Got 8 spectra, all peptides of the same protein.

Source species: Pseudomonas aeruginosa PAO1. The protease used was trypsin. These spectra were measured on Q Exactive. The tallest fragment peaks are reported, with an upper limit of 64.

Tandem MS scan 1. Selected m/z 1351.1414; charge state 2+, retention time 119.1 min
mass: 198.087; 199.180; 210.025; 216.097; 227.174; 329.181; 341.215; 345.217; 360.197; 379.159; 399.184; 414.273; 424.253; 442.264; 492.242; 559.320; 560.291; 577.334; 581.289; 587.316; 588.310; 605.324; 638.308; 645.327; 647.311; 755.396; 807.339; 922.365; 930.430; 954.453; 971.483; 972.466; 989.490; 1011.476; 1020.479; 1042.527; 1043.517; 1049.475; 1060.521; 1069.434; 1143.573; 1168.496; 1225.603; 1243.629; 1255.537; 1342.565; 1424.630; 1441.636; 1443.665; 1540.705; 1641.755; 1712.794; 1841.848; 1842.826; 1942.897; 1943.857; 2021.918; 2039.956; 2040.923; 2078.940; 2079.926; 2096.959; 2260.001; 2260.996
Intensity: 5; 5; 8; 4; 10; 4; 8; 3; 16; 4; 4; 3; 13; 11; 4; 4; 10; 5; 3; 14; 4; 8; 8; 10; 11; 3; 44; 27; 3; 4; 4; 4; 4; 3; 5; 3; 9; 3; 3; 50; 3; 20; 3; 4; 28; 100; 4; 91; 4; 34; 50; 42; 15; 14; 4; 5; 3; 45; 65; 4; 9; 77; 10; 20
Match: LLNTYGPTEATVVSSVFDC[+57.0215]SAENAR - secure, 99%
Assigned peaks: 198.087 int NT-H2O, 199.180 a2, 216.097 int NT, 227.174 b2, 329.181 int LNT, 341.215 b3, 360.197 y3, 379.159 int NTY, 399.184 int PTEA, 414.273 a4, 424.253 b4-H2O, 442.264 b4, 492.242 int LNTY, 577.334 a5, 587.316 b5-H2O, 588.310 b5-NH3, 605.324 b5, 645.327 b6-NH3, 647.311 y6, 807.339 y7, 922.365 y8, 971.483 b9-H2O, 972.466 b9-NH3, 989.490 b9, 1011.476 y19-H2O++, 1020.479 y19++, 1042.527 b10-H2O, 1043.517 b10-NH3, 1060.521 b10, 1069.434 y9, 1143.573 b11-H2O, 1168.496 y10, 1243.629 b12-NH3, 1255.537 y11, 1342.565 y12, 1424.630 y13-NH3, 1441.636 y13, 1540.705 y14, 1641.755 y15, 1712.794 y16, 1841.848 y17, 1942.897 y18, 2021.918 y19-H2O, 2039.956 y19, 2078.940 y20-H2O, 2079.926 y20-NH3, 2096.959 y20, 2260.001 y21, 2260.996 y21 M+1

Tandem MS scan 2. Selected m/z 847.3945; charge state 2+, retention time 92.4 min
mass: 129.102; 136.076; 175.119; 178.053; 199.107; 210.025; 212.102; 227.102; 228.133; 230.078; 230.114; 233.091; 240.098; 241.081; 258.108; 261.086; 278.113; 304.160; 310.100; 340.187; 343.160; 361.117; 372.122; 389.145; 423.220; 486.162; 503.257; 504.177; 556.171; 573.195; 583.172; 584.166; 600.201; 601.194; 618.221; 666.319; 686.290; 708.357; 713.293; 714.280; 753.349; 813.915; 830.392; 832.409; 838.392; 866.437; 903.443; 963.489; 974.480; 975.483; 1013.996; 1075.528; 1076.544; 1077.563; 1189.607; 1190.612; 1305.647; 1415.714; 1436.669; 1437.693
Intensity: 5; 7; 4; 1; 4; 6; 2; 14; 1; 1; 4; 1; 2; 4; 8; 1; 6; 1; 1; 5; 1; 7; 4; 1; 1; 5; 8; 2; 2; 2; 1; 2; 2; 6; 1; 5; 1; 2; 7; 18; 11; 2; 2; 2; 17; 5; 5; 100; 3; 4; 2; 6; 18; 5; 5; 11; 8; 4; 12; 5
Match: QEMDNLPLSYAQER - secure, 99%
Assigned peaks: 136.076 immonium Y, 175.119 y1, 228.133 int NL, 230.078 int DN, 230.114 a2, 240.098 b2-H2O, 241.081 b2-NH3, 258.108 b2, 304.160 y2, 343.160 int DNL, 361.117 int MDN, 372.122 b3-NH3, 389.145 b3, 486.162 b4-H2O, 503.257 y4, 504.177 b4, 600.201 b5-H2O, 601.194 b5-NH3, 618.221 b5, 666.319 y5, 713.293 b6-H2O, 714.280 b6-NH3, 753.349 y6, 838.392 parent-H2O++, 866.437 y7, 963.489 y8, 1190.612 y10, 1305.647 y11, 1436.669 y12
Apparently also in the isolation window: YNPEITAADLNDVEK/2 at m/z 846.41, with 278.113 b2, 832.409 y7, 903.443 y8, 974.480 y9, 1075.528 y10

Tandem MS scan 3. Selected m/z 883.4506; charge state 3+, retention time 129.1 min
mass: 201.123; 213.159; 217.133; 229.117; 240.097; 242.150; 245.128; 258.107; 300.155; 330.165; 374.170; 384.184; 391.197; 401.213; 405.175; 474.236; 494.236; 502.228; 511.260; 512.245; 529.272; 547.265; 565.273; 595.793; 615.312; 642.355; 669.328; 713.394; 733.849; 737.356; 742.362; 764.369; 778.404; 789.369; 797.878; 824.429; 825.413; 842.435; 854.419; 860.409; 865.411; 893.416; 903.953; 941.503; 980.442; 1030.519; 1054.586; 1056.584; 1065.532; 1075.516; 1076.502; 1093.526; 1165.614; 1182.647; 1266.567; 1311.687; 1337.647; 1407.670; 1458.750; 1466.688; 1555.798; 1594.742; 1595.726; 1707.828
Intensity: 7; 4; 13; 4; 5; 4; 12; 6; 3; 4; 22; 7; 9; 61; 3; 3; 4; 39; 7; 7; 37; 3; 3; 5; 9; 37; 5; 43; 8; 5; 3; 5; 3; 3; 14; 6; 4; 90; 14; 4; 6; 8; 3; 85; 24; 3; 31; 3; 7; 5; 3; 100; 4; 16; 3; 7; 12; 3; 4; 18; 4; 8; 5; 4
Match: SLEAQAHQDLPFEQLVEALQPER - secure, 99%
Assigned peaks: 201.123 b2, 213.159 int LV, 217.133 int PF-CO, 229.117 int DL, 240.097 int EQ-H2O, 242.150 int QL, 245.128 int PF, 258.107 int EQ, 300.155 int VEA, 330.165 b3, 374.170 int PFE, 384.184 y3-NH3, 401.213 y3, 405.175 int FEQ, 494.236 int HQDL, 502.228 int PFEQ, 511.260 y4-H2O, 547.265 b10++, 595.793 b11++, 615.312 int PFEQL, 642.355 y5, 669.328 b12++, 713.394 y6, 733.849 b13++, 737.356 b7, 778.404 y13++, 789.369 b14-NH3++, 797.878 b14++, 824.429 y7-H2O, 825.413 y7-NH3, 842.435 y7, 854.419 b15++, 865.411 b8, 903.953 b16++, 941.503 y8, 980.442 b9, 1054.586 y9, 1065.532 a10, 1075.516 b10-H2O, 1076.502 b10-NH3, 1093.526 b10, 1165.614 y10-NH3, 1182.647 y10, 1311.687 y11, 1337.647 b12, 1458.750 y12, 1466.688 b13, 1555.798 y13, 1594.742 b14, 1707.828 b15

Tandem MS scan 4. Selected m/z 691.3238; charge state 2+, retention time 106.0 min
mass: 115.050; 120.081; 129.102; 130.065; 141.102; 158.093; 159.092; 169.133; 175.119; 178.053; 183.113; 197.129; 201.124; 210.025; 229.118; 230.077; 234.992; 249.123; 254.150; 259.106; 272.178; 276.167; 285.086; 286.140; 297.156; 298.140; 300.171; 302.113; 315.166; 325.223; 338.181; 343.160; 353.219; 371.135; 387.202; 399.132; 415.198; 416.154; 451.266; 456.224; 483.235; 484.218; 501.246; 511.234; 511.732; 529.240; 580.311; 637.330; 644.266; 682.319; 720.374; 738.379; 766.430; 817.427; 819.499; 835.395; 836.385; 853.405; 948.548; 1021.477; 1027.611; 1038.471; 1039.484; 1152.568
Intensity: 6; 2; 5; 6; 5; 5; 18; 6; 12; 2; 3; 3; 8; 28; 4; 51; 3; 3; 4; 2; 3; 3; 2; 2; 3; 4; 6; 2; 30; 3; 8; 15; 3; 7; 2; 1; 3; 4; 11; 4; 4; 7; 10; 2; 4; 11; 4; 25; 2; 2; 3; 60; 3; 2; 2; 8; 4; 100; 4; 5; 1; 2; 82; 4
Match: GGDLWDTGELYR - secure, 99%
Assigned peaks: 115.050 b2, 158.093 y1-NH3, 159.092 immonium W, 175.119 y1, 201.124 int DL-CO, 229.118 int DL, 230.077 b3, 272.178 int LW-CO, 286.140 int GDL, 300.171 int LW, 302.113 int WD, 315.166 a4, 338.181 y2, 343.160 b4, 415.198 int DLW, 451.266 y3, 501.246 a5, 511.234 b5-H2O, 511.732 y8-NH3++, 529.240 b5, 580.311 y4, 637.330 y5, 644.266 b6, 682.319 parent-H2O++, 720.374 y6-H2O, 738.379 y6, 835.395 y7-H2O, 836.385 y7-NH3, 853.405 y7, 1021.477 y8-H2O, 1039.484 y8, 1152.568 y9

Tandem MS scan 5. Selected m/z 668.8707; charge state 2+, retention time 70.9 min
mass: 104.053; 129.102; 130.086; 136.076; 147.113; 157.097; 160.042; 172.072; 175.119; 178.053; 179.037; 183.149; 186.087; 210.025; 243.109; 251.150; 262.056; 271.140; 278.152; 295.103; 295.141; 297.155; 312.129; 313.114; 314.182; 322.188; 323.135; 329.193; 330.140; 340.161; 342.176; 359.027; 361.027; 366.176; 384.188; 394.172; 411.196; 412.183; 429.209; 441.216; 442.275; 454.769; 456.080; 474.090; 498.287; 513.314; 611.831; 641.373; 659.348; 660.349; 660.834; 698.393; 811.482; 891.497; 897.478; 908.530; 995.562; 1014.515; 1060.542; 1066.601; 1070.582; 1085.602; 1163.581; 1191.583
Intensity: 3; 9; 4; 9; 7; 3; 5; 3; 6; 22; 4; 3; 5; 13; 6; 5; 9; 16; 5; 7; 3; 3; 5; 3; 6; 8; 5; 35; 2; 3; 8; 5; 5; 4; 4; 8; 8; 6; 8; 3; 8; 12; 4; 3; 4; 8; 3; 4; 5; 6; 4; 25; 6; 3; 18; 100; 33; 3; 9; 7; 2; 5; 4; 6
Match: VGNASPIGQALPGR - secure, 99%
Assigned peaks: 129.102 a2, 157.097 b2, 172.072 int GN, 175.119 y1, 186.087 int NA, 243.109 int GNA, 271.140 b3, 314.182 a4, 329.193 y3, 330.140 int GNAS, 342.176 b4, 411.196 b5-H2O, 412.183 b5-NH3, 429.209 b5, 442.275 y4, 454.769 y9++, 498.287 y10++, 513.314 y5, 641.373 y6, 698.393 y7, 811.482 y8, 891.497 y9-NH3, 908.530 y9, 995.562 y10, 1066.601 y11
Apparently also in the isolation window: RGPVIASTDYMK/2 at m/z 669.35, with 147.113 y1, 278.152 y2, 441.216 y3, 897.478 b9, 1060.542 b10, 1191.583 b11

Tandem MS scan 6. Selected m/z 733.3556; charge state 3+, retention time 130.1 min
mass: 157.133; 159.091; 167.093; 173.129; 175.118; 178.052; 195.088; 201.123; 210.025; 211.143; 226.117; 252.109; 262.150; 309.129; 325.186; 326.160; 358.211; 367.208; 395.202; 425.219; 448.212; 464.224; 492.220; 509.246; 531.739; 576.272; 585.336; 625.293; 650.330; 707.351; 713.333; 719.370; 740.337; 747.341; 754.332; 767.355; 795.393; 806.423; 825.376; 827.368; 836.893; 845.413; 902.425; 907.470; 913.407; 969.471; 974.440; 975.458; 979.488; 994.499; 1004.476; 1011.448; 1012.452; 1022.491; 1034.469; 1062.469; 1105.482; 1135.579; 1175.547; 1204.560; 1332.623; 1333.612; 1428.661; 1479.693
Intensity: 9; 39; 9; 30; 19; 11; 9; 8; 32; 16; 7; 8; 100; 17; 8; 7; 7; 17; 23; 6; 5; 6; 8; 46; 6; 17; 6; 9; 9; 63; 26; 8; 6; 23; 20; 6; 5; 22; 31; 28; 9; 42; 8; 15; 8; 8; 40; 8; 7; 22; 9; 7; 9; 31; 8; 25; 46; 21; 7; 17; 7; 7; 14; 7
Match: SLGHNPLFQVMFNHQADSR - secure, 99%
Assigned peaks: 167.093 int GH-CO, 173.129 a2, 175.118 y1, 195.088 int GH, 201.123 b2, 211.143 int PL, 252.109 int HN, 262.150 y2, 309.129 int GHN, 325.186 int NPL, 358.211 int PLF, 367.208 a4, 395.202 b4, 425.219 b8-NH3++, 448.212 y4, 492.220 b5-NH3, 509.246 b5, 576.272 y5, 585.336 int PLFQV, 713.333 y6, 719.370 b7, 740.337 y12++, 827.368 y7, 836.893 y14-NH3++, 845.413 y14++, 902.425 y15++, 974.440 y8, 994.499 b9, 1105.482 y9, 1204.560 y10, 1332.623 y11, 1479.693 y12

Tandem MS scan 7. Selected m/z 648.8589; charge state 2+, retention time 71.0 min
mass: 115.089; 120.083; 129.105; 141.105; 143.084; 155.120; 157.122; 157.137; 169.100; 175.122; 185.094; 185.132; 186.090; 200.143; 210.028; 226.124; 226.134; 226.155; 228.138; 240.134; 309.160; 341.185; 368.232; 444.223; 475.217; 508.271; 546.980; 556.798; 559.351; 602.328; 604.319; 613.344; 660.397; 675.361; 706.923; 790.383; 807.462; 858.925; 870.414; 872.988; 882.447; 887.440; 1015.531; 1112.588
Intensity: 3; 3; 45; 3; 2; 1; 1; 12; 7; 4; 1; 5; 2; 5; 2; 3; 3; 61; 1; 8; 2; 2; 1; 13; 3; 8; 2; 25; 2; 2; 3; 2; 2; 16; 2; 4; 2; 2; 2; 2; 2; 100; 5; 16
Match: ALPKPDAGLMQR - secure, 99%
Assigned peaks: 157.137 a2, 175.122 y1, 185.132 b2, 226.155 int PK, 341.185 int KPD, 444.223 y8++, 508.271 y9++, 556.798 y10++, 604.319 y5, 613.344 y11++, 675.361 y6, 790.383 y7, 870.414 y8-NH3, 887.440 y8, 1015.531 y9, 1112.588 y10

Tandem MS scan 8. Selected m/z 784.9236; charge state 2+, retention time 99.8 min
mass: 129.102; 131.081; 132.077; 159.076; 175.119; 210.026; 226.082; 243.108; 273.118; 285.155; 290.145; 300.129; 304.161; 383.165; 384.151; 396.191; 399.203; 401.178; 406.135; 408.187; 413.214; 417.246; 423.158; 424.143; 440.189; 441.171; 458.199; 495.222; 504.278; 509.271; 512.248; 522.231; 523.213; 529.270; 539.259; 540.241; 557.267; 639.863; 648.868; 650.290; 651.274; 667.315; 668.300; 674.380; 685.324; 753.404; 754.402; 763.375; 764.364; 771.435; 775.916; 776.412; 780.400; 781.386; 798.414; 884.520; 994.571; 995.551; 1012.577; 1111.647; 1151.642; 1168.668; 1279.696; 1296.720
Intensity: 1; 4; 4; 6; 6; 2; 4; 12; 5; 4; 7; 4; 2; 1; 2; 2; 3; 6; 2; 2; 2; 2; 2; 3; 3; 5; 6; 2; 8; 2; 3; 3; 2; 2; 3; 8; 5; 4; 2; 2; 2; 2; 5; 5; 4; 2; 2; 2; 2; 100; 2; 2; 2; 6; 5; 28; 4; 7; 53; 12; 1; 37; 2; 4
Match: SANQGVQLPGLSLER - secure, 99%
Assigned peaks: 131.081 a2, 159.076 b2, 175.119 y1, 243.108 int NQ, 273.118 b3, 285.155 int QGV, 300.129 int NQG, 304.161 y2, 383.165 b4-H2O, 384.151 b4-NH3, 401.178 b4, 413.214 int QGVQ, 417.246 y3, 440.189 b5-H2O, 441.171 b5-NH3, 458.199 b5, 504.278 y4, 529.270 a6, 539.259 b6-H2O, 540.241 b6-NH3, 557.267 b6, 639.863 y12-H2O++, 648.868 y12++, 667.315 b7-H2O, 668.300 b7-NH3, 674.380 y6, 685.324 b7, 754.402 y7-NH3, 771.435 y7, 775.916 parent-H2O++, 776.412 parent-NH3++, 780.400 b8-H2O, 781.386 b8-NH3, 798.414 b8, 884.520 y8, 994.571 y9-H2O, 995.551 y9-NH3, 1012.577 y9, 1111.647 y10, 1151.642 y11-NH3, 1168.668 y11, 1279.696 y12-NH3, 1296.720 y12

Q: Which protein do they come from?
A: PvdJ (pvdJ, Q9I181).